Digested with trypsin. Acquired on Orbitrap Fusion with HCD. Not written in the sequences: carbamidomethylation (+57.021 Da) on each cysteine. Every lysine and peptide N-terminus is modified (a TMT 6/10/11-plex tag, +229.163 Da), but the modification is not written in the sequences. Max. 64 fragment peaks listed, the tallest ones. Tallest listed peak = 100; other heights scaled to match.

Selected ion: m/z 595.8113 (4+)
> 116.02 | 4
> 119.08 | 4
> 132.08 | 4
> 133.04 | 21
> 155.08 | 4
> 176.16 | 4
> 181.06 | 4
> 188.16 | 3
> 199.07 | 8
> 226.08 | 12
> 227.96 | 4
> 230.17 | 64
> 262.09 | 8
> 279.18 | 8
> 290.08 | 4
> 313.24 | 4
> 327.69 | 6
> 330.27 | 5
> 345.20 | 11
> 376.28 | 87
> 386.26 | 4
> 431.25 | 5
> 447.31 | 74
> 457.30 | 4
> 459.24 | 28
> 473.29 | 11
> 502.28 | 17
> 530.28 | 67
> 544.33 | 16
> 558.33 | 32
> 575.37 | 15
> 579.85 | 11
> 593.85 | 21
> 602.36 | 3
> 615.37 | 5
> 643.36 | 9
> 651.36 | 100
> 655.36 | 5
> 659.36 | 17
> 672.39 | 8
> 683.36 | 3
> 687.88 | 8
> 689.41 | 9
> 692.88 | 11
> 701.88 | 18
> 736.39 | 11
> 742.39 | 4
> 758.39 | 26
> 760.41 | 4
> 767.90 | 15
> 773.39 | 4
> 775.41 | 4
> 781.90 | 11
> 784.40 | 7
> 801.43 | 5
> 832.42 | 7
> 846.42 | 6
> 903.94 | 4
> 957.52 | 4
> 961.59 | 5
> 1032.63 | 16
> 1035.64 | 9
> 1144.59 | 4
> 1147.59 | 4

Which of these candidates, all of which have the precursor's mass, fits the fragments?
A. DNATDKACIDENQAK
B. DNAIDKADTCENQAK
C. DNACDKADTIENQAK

B, peptide DNAIDKADTCENQAK. How many b and y ions match? 9 for A, 15 for B and 9 for C.

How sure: highly likely, 90%
Identified fragments: [(133.04, "C(cam) immonium"), (230.17, "tag ion"), (262.09, "TC internal"), (290.08, "CE internal"), (345.20, "b1"), (376.28, "y1"), (431.25, "a2"), (447.31, "y2"), (459.24, "b2"), (473.29, "DK internal"), (502.28, "a3"), (530.28, "b3"), (544.33, "DKA internal"), (558.33, "b6++"), (575.37, "y3"), (593.85, "b7++"), (615.37, "a4"), (643.36, "b4"), (651.36, "b8++"), (659.36, "DKAD internal"), (672.39, "y4-NH3"), (689.41, "y4"), (692.88, "b9-H2O++"), (701.88, "b9++"), (758.39, "b5"), (773.39, "b10-NH3++"), (781.90, "b10++"), (801.43, "y5-NH3"), (846.42, "b11++")]